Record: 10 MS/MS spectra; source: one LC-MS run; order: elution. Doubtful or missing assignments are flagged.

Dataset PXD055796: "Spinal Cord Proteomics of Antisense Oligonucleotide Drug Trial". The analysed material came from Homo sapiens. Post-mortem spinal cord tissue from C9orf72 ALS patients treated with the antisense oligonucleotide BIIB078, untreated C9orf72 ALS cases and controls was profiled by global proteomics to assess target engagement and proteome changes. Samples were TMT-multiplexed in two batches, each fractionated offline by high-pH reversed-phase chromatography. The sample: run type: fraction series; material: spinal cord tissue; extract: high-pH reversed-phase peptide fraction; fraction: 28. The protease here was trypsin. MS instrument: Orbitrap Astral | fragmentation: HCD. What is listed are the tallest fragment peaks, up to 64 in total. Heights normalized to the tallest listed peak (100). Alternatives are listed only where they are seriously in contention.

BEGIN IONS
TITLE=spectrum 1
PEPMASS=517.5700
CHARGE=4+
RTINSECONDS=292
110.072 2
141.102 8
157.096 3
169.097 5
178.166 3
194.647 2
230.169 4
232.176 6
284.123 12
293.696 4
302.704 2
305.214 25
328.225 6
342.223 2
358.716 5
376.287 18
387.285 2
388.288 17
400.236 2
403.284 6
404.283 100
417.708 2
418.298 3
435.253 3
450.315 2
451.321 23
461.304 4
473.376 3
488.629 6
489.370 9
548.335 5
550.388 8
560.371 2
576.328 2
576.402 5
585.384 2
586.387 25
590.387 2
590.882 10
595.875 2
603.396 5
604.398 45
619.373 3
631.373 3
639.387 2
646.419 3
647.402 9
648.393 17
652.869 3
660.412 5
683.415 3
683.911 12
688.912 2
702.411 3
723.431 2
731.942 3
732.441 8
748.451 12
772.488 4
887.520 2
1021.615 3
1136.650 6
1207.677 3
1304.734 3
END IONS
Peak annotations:
ion	m/z
y1 +K(tmtpro)	451.321
y2 +V	550.388
y3 +N(-nh3)	647.402
y4 +T	748.451
y5^2 +K(tmtpro)	590.882
y6^2 +D	648.393
y7^2 +A	683.911
y8^2 +P	732.441
y8^3	488.629
b1 +(tmtpro)-V	404.283
b3 +LS	604.398
b5 +PA	772.488
b6 +D	887.520
b7^2 +K(tmtpro)	660.412
y6-H2O^2	639.387
y8-H2O^2	723.431
b3-H2O	586.387
a1	376.287
a2	489.370
a3	576.402
int. PA-CO	141.102
int. PA	169.097
int. PAD	284.123
int. DK(tmtpro)	548.335
int. ADK(tmtpro)	619.373
int. K(tmtpro)TN(-nh3)	631.373
tag ion	305.214
ID: (tmtpro)-VLSPADK(tmtpro)TN(-nh3)VK(tmtpro)
Match probability: 75%

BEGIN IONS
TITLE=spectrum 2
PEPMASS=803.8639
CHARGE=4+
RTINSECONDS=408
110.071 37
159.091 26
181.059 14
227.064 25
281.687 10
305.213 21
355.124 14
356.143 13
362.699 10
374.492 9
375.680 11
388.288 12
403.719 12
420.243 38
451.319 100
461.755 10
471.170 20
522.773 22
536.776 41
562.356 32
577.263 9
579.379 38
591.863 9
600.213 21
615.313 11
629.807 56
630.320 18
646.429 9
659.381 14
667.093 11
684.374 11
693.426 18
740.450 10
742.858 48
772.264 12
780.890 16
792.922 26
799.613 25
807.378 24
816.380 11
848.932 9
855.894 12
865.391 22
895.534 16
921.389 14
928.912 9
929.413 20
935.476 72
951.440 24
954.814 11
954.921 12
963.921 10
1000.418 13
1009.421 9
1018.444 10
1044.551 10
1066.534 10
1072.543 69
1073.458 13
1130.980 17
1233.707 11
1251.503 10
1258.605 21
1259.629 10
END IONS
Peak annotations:
ion	m/z
y1 +K(tmtpro)	451.319
y2 +Q	579.379
y3 +N	693.426
y6 +DEE	1066.534
b1 +(tmtpro)-D	420.243
b5	935.476
b6 +H	1072.543
b6^2	536.776
b7 +W	1258.605
b7^2	629.807
b9^2 +PE	742.858
b10^2 +E	807.378
b12^2 +DE	929.413
b13^2 +C(cam)	1009.421
b14^2 +Q	1073.458
b15^2 +D	1130.980
y2-NH3	562.356
b11-H2O^2	855.894
b13-H2O^2	1000.418
b17-NH3^2	1251.503
int. PEE	356.143
int. PEED	471.170
int. PEEDE	600.213
immonium H	110.071
immonium W	159.091
tag ion	305.213
ID: (tmtpro)-DTWVEHWPEEDEC(cam)QDEENQK(tmtpro) via the M+1 peak
Match probability: 99%
Monoisotopic mass: 3210.4333 Da
Share of listed intensity explained: 61%
Protein: Complement C3 (C3, P01024)
Location: 1625-1644

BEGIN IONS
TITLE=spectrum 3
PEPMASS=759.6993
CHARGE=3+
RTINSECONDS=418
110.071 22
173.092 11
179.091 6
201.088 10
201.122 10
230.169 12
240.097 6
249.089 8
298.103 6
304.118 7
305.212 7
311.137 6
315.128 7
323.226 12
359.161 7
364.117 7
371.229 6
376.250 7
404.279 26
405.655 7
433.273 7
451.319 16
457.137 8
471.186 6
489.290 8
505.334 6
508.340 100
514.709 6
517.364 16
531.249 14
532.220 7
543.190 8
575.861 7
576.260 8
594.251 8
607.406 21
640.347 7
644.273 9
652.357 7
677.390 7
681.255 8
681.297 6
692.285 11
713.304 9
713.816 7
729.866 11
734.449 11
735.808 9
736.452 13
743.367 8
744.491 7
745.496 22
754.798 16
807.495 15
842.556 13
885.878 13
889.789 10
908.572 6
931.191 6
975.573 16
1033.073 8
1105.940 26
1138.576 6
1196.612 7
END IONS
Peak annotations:
ion	m/z
y1 +K(tmtpro)	451.319
y2 +G	508.340
y3 +V	607.406
y4 +E	736.452
y5 +A	807.495
b2 +M(ox)T	249.089
b3 +D	364.117
y10-H2O^2	652.357
b6-H2O	681.255
int. QAD	315.128
tag ion	305.212
ID: M(ox)TDSFTEQADQVTAEVGK(tmtpro)
Match probability: 90%
Monoisotopic mass: 2276.0803 Da
Share of listed intensity explained: 29%
Protein: Dihydropteridine reductase (QDPR, P09417)
Location: 56-73

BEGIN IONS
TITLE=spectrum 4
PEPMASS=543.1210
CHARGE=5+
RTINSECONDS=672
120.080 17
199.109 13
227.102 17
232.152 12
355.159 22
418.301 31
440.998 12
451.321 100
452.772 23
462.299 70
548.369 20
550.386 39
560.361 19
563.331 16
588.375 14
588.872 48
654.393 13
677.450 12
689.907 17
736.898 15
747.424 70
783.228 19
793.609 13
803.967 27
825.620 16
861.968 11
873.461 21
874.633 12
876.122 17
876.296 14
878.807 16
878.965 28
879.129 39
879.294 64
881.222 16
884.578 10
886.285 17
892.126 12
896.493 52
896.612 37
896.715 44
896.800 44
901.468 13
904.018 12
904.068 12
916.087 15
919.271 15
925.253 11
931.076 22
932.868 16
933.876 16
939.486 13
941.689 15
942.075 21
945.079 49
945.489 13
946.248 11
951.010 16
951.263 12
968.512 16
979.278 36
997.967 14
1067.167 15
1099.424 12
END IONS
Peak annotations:
ion	m/z
y1 +K(tmtpro)	451.321
y2 +V	550.386
y5^2 +PEQ	452.772
b2^2 +(tmtpro)-WK(tmtpro)	462.299
b4^2 +PV	560.361
b5^2 +G	588.872
b6^2 +M	654.393
b7^2 +A	689.907
b8^2 +D	747.424
b9^2 +L	803.967
b11^2 +VT	904.018
int. PEQ	355.159
ID: (tmtpro)-WK(tmtpro)PVGMADLVTPEQVK(tmtpro) via the M+1 peak
Match probability: 99%
Monoisotopic mass: 2709.5709 Da
Share of listed intensity explained: 31%
Protein: Auxilin (DNAJC6, O75061)
Location: 851-866

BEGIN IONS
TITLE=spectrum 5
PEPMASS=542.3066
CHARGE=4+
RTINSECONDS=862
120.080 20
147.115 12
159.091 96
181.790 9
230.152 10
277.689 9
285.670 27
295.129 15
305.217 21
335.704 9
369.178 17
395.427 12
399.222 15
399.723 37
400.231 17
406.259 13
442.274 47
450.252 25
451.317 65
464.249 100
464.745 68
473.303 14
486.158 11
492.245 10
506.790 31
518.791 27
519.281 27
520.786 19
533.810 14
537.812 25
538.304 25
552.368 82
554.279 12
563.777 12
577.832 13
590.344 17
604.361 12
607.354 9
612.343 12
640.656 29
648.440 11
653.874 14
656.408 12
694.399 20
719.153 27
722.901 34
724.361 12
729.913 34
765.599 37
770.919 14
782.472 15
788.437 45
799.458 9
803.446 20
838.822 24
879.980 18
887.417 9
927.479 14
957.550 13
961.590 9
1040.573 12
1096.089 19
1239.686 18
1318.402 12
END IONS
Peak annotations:
ion	m/z
y1 +K(tmtpro)	451.317
y2 +T	552.368
b1 +(tmtpro)-H	442.274
b2^2 +Q	285.670
b4^2 +LD	399.723
b5 +E	927.479
b5^2	464.249
b6 +I	1040.573
b6^2	520.786
immonium W	159.091
tag ion	305.217
ID: (tmtpro)-HQLDEIIC(cam)WLTK(tmtpro) via the M+2 peak
Match probability: 99%
Monoisotopic mass: 2163.2007 Da
Share of listed intensity explained: 35%
Protein: Utrophin (UTRN, P46939)
Location: 2091-2102

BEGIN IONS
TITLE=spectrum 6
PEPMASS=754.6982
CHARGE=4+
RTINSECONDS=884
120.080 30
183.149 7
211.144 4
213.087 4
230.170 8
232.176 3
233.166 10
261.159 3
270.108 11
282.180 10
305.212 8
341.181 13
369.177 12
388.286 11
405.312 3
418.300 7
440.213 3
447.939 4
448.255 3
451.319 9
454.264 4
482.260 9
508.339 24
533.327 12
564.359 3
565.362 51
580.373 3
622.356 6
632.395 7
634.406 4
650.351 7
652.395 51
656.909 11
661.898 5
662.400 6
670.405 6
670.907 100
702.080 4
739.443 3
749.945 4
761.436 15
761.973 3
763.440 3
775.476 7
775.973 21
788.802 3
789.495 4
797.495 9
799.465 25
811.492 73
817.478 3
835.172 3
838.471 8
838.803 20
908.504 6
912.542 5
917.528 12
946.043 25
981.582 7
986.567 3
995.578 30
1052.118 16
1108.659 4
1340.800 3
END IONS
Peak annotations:
ion	m/z
y1 +K(tmtpro)	451.319
y2 +G	508.339
y3 +G	565.362
y4 +S	652.395
y5 +F	799.465
y6 +L	912.542
b1 +(tmtpro)-L	418.300
b2 +D	533.327
b3 +V	632.395
b4 +E	761.436
b5 +F	908.504
b6 +K(tmtpro)	1340.800
b6^2	670.907
b8^2 +PL	775.973
b9^2 +A	811.492
b11^2 +PD	917.528
b12^2 +G	946.043
b13^2 +V	995.578
b14^2 +L	1052.118
b15^2 +L	1108.659
b6-H2O^2	661.898
b6-NH3^2	662.400
b13-H2O^2	986.567
precursor-H2O^4	749.945
int. PL-CO	183.149
int. PL	211.144
int. PD	213.087
int. LF-CO	233.166
int. LF	261.159
int. PDG	270.108
int. PLA	282.180
int. PDGV	369.177
int. PDGVL	482.260
int. FK(tmtpro)	580.373
immonium F	120.080
tag ion	305.212
ID: (tmtpro)-LDVEFK(tmtpro)PLAPDGVLLFSGGK(tmtpro) via the M+1 peak
Match probability: 99%
Monoisotopic mass: 3013.7674 Da
Share of listed intensity explained: 79%
Protein: Basement membrane-specific heparan sulfate proteoglycan core protein (HSPG2, P98160)
Location: 3953-3972

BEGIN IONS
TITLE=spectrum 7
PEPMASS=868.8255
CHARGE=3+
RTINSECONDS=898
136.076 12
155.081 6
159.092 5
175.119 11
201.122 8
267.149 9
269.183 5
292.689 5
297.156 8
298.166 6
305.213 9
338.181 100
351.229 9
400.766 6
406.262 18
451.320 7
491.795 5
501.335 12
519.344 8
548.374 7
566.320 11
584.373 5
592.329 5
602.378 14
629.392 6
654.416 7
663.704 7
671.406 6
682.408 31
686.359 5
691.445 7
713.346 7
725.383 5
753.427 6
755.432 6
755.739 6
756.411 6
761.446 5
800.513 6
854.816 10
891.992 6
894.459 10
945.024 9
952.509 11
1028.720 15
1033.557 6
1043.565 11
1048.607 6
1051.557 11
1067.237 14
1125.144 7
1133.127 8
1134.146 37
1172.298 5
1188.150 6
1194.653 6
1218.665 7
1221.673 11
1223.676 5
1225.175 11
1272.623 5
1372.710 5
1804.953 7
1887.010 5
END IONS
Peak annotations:
ion	m/z
y1 +R	175.119
y2 +Y	338.181
y16	1804.953
y17^2 +V	952.509
b2 +(tmtpro)-PV	501.335
b3 +T	602.378
b5 +VV	800.513
b19^2	1134.146
y16-NH3^2	894.459
y17-NH3	1887.010
y19-H2O^2	1043.565
b3-H2O	584.373
b19-H2O^2	1125.144
immonium Y	136.076
tag ion	305.213
ID: (tmtpro)-PVTVVQSIGTEVIGTLRPDYR
Match probability: 90%
Monoisotopic mass: 2603.4607 Da
Share of listed intensity explained: 40%
Protein: Hepatic and glial cell adhesion molecule (HEPACAM, Q14CZ8)
Location: 76-96

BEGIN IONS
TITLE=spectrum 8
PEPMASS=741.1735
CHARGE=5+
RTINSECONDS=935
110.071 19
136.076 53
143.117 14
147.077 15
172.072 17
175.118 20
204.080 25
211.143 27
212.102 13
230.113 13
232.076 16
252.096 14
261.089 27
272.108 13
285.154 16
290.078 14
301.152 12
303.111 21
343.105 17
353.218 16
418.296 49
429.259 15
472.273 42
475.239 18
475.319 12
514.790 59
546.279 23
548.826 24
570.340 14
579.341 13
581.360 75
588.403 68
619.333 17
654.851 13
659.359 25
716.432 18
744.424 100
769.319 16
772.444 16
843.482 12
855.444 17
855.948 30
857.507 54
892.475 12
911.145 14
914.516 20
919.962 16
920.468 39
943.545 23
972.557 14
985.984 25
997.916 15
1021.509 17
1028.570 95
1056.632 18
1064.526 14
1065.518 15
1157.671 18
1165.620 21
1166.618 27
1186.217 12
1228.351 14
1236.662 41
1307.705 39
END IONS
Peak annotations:
ion	m/z
y1 +R	175.118
y3 +YH	475.239
y4 +A	546.279
y5 +L	659.359
y6 +L	772.444
y7 +A	843.482
y8 +A	914.516
y9^2 +N	514.790
y10 +H	1165.620
y11 +A	1236.662
y12 +A	1307.705
y16^2	855.444
y17^2 +E	919.962
y20^2 +SAM	1064.526
b1 +(tmtpro)-L	418.296
b2 +Y	581.360
b3 +Y	744.424
b4 +L	857.507
b6 +NG	1028.570
a3	716.432
int. NG	172.072
int. C(cam)A-CO	204.080
int. AAS-H2O	212.102
int. AAS	230.113
int. C(cam)A	232.076
int. ME	261.089
int. LNG	285.154
int. EC(cam)	290.078
int. AASA	301.152
int. C(cam)AA	303.111
immonium H	110.071
immonium Y	136.076
y16^2+i	855.948
y17^2+i	920.468
y10+i	1166.618
ID: (tmtpro)-LYYLNGIEC(cam)AASAMEMSAIAAHNAALLAYHR via the M+2 peak
Match probability: 98%
Monoisotopic mass: 3698.8332 Da
Share of listed intensity explained: 66%
Protein: Prenylcysteine oxidase 1 (PCYOX1, Q9UHG3)
Location: 454-484

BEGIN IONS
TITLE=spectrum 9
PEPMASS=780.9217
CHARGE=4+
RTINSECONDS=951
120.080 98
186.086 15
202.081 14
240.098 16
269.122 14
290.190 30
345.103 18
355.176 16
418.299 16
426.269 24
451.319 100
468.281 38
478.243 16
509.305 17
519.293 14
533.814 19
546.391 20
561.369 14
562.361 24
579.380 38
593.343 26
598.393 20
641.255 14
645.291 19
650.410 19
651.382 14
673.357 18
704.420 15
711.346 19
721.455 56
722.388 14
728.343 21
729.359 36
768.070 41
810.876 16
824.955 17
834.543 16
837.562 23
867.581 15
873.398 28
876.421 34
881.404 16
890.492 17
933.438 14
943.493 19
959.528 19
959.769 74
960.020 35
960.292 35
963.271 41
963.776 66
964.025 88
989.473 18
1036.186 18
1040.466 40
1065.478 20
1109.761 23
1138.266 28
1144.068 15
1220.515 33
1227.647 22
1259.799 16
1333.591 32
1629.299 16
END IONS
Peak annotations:
ion	m/z
y1 +K(tmtpro)	451.319
y2 +Q	579.380
y2^2	290.190
y3 +A	650.410
y4 +A	721.455
y5 +L	834.543
y10	1259.799
b1 +(tmtpro)-Y	468.281
b3 +C(cam)T	729.359
b4 +F	876.421
b7 +NDD	1220.515
b8 +I	1333.591
y2-H2O	561.369
y2-NH3	562.361
y4-NH3	704.420
b3-H2O	711.346
int. NDD	345.103
immonium F	120.080
ID: (tmtpro)-YC(cam)TFNDDIQGTAAVALAGLLAAQK(tmtpro) via the M+1 peak
Match probability: 90%
Monoisotopic mass: 3118.6618 Da
Share of listed intensity explained: 36%
Protein: NAD-dependent malic enzyme, mitochondrial (ME2, P23368)
Location: 273-296

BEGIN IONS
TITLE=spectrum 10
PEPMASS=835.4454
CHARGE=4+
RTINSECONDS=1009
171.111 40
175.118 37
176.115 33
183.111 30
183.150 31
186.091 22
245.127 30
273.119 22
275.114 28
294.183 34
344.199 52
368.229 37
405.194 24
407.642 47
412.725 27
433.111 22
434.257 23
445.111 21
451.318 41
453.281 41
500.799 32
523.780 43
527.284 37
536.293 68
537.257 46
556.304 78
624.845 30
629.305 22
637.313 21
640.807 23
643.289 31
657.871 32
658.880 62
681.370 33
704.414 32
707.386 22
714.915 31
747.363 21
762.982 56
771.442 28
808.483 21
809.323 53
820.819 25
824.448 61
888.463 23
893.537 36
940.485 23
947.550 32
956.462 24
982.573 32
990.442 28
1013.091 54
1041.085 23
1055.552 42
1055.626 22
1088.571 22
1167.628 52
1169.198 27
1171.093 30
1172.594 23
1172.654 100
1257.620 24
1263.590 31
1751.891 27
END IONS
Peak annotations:
ion	m/z
y1 +R	175.118
y6	747.363
y8 +NE	990.442
y11 +PGL	1257.620
y11^2	629.305
b5	824.448
b8 +PFV	1167.628
ID: (tmtpro)-TAEFAPFVVFIAAPTITPGLNEDESLQR via the M+1 peak
Match probability: 60%